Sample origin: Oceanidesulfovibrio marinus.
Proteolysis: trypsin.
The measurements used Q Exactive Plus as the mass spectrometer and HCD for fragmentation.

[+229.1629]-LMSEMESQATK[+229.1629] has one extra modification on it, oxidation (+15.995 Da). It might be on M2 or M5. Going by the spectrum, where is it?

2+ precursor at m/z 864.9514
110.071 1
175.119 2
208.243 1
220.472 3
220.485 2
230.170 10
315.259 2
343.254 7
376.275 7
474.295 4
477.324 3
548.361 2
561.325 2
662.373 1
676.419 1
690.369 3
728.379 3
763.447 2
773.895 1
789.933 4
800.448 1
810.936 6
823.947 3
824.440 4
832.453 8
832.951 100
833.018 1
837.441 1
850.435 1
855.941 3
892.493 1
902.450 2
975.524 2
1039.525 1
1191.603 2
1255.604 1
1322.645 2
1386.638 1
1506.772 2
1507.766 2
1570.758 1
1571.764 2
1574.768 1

M5 is the site: [+229.1629]-LMSEM[+15.9949]ESQATK[+229.1629]. When tested against b2 at 474.295, b3 at 561.325 and b4 at 690.369, the placement at M5 holds and the placement at M2 does not.

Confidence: near certain, 99%
Ion assignments: 376.275: y1; 477.324: y2; 548.361: y3; 676.419: y4; 763.447: y5; 892.493: y6; 1039.525: y7; 1255.604: y9; 1386.638: y10; 343.254: b1; 474.295: b2; 561.325: b3; 690.369: b4; 975.524: y7-CH4SO; 1191.603: y9-CH4SO; 1322.645: y10-CH4SO; 902.450: b6-CH4SO; 315.259: a1; 662.373: a4; 832.951: precursor-CH4SO^2; 855.941: precursor-H2O^2; 230.170: intact tag